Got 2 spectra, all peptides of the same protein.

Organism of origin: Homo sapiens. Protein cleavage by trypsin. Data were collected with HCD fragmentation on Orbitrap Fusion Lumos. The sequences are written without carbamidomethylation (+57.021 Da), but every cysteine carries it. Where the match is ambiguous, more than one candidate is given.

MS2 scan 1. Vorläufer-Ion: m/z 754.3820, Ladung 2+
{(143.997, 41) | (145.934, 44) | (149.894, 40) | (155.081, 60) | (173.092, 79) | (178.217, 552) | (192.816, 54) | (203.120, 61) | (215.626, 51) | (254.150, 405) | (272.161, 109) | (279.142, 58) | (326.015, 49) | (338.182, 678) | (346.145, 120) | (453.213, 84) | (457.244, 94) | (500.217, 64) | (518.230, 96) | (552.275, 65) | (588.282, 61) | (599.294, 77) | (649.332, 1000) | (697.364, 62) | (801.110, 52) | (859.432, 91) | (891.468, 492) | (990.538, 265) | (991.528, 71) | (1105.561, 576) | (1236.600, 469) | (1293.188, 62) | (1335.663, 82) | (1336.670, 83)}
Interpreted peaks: {"y2 +YR": 338.182, "y3 +D": 453.213, "y4 +V": 552.275, "y5 +P": 649.332, "y6 +K(gg)": 891.468, "y7 +V": 990.538, "y8 +D": 1105.561, "y9 +M": 1236.600, "y10 +V": 1335.663, "b2 +AT": 173.092, "b3 +V": 272.161, "b5 +MD": 518.230, "b7 +VK(gg)": 859.432, "b2-H2O": 155.081, "b3-H2O": 254.150, "b5-H2O": 500.217, "b6-H2O": 599.294, "VMD internal": 346.145, "DVK(gg) internal": 457.244, "MDVK(gg) internal": 588.282, "y10 13C": 1336.670}
Proposed peptides:
  ATVMDVK(gg)PVDYR, probability 99%

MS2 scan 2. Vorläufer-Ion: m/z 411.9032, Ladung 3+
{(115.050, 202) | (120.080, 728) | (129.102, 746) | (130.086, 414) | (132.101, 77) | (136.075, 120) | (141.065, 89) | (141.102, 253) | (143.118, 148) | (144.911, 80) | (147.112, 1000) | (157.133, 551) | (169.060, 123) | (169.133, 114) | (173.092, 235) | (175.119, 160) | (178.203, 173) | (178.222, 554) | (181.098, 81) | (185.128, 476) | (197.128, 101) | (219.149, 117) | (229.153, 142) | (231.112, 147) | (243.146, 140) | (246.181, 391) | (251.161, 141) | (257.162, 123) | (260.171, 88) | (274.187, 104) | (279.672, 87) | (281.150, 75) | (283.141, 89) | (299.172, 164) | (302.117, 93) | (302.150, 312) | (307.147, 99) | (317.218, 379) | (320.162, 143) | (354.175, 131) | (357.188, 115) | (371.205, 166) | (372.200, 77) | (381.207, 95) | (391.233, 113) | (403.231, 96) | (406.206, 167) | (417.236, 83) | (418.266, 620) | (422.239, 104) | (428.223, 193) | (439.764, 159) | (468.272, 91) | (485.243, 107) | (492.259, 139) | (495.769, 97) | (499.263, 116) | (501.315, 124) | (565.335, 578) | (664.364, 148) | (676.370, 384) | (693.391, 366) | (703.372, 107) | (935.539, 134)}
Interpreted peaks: {"y1 +K": 147.112, "y2 +V": 246.181, "y3 +A": 317.218, "y4 +T": 418.266, "y5 +F": 565.335, "y6 +Q": 693.391, "y7 +K(gg)": 935.539, "y7 2+": 468.272, "b2 +IA": 185.128, "b3 +N": 299.172, "y1-H2O": 129.102, "y1-NH3": 130.086, "y2-NH3": 229.153, "y6-NH3": 676.370, "a2": 157.133, "TA internal": 173.092, "FTA-H2O internal": 302.150, "FTA internal": 320.162, "NK(gg) internal": 357.188, "K(gg)Q internal": 371.205, "ANK(gg) internal": 428.223, "NK(gg)Q internal": 485.243, "F immonium": 120.080}
Proposed peptides:
  IANK(gg)QFTAVK, probability 99%

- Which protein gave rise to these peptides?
  Replication protein A 70 kDa DNA-binding subunit (RPA1, P27694).

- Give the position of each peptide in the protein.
  IANKQFTAVK (264-273), ATVMDVKPVDYR (589-600).

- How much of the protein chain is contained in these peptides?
  Covered: 22 of 616 residues = 4%.